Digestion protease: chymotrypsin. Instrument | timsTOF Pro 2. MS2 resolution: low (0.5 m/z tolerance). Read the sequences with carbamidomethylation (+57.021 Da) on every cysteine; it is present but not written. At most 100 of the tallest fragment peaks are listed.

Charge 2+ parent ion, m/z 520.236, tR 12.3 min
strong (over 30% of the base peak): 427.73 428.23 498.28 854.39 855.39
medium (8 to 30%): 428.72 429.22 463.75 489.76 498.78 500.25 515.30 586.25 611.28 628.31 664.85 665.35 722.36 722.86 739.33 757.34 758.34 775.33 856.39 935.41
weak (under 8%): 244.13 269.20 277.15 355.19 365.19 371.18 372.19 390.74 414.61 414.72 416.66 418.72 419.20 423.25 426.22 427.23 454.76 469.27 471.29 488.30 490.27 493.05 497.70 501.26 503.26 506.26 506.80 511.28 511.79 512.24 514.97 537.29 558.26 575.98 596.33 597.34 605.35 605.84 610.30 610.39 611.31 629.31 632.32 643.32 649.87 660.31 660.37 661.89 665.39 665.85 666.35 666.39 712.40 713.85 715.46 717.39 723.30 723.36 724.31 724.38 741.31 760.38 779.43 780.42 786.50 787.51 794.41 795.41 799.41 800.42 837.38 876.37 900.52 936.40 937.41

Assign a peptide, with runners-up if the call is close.
NAPEQACHL (confidence 99%)

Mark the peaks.
y2 at 269.20, y7++ at 427.73, y3 at 429.22, y4 at 500.25, b6 at 611.28, y5 at 628.31, y5 isotope at 629.31, y6-H2O at 739.33, y6 at 757.34, y6 isotope at 758.34, y7-NH3 at 837.38, y7 at 854.39, y7 isotope at 855.39